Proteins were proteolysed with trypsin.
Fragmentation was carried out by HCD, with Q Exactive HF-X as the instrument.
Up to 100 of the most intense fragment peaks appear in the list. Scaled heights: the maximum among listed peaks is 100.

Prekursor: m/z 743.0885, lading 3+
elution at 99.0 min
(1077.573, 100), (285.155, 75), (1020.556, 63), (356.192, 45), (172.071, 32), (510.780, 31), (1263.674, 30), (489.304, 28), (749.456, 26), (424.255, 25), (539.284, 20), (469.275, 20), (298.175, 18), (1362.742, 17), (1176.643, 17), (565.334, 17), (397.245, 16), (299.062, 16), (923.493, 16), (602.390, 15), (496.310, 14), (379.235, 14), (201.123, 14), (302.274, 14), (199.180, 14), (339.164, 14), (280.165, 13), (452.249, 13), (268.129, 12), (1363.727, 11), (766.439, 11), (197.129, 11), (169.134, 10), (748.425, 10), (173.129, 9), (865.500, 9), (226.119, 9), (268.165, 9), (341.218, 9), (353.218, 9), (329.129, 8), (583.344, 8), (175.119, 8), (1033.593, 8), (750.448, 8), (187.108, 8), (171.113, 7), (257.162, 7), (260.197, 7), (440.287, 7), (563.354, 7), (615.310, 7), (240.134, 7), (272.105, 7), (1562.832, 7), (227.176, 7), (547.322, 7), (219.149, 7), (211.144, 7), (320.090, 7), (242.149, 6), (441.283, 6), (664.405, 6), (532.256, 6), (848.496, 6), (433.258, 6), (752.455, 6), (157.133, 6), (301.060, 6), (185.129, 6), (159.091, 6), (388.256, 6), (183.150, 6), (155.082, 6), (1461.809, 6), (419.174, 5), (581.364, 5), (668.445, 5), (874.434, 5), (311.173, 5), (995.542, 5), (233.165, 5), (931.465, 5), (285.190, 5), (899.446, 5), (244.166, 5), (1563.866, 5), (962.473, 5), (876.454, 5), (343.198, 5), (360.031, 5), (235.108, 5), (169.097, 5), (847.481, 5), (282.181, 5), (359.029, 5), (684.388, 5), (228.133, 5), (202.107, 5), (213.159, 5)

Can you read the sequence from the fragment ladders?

The precursor, m/z 743.0885 with charge state 3+, has neutral mass 2226.244 Da.

y series from the C-terminal end, starting value H2O + H+ (19.018):
y2 260.197: +241.179 = maybe K + L/I; order not shown
y3 388.256: +128.059 = Q
y4 489.304: +101.048 = T
y5 602.390: +113.086 = L/I
y6 749.456: +147.066 = F
y ion 923.493: +174.037 = a stretch that the mass alone does not identify
y ion 1020.556: +97.063 = P
y ion 1077.573: +57.017 = G
y ion 1176.643: +99.070 = V
y ion 1263.674: +87.031 = S
y ion 1362.742: +99.068 = V
y ion 1461.809: +99.067 = V
Last y ion to MH+: 765.44 = a stretch that the mass alone does not identify

b ladder, read from the N-terminal end, beginning with a proton (1.007):
b2 172.071: +171.064 = maybe G + N; order not shown
b3 285.155: +113.084 = L/I
b4 356.192: +71.037 = A
b5 469.275: +113.083 = L/I
b ion 766.439: +297.164 = a stretch that the mass alone does not identify

Result: <171.064>LAL<297.164>VVSVGP<174.037>FLTQ<241.179>, incomplete where a mass is shown. L = Leu or Ile.

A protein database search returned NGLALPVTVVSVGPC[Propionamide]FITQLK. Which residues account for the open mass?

171.064 = NG (calculated 171.064)
297.164 = PVT (calculated 297.169)
174.037 = C[Propionamide] (calculated 174.046)
241.179 = LK (calculated 241.179)
Calculated mass 2226.245 Da; observed 2226.244 Da.

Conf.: strong, 90%
Annotated peaks: 260.197 = y(2), 388.256 = y(3), 489.304 = y(4), 602.390 = y(5), 749.456 = y(6), 923.493 = y(7), 1020.556 = y(8), 510.780 = y(8)^2, 1077.573 = y(9), 539.284 = y(9)^2, 1176.643 = y(10), 1263.674 = y(11), 1362.742 = y(12), 1461.809 = y(13), 172.071 = b(2), 285.155 = b(3), 356.192 = b(4), 469.275 = b(5), 766.439 = b(8), 268.129 = b(3)-17, 339.164 = b(4)-17, 452.249 = b(5)-17, 748.425 = b(8)-18, 848.496 = b(9)-17, 1033.593 = b(11)-18, 257.162 = a(3), 441.283 = a(5), 155.082 = internal GP, 157.133 = internal LA-28, 169.097 = internal VS-18, 169.134 = internal PV-28, 171.113 = internal GL, 173.129 = internal VT-28, 183.150 = internal LP-28, 185.129 = internal LA, 187.108 = internal VS, 197.129 = internal PV, 201.123 = internal VT, 211.144 = internal LP, 242.149 = internal QL, 272.105 = internal PC[Propionamide], 280.165 = internal PVT-18, 282.181 = internal ALP, 298.175 = internal PVT, 329.129 = internal GPC[Propionamide], 343.198 = internal ITQ, 397.245 = internal PVTV, 419.174 = internal PC[Propionamide]F, 496.310 = internal PVTVV, 532.256 = internal PC[Propionamide]FI, 583.344 = internal PVTVVS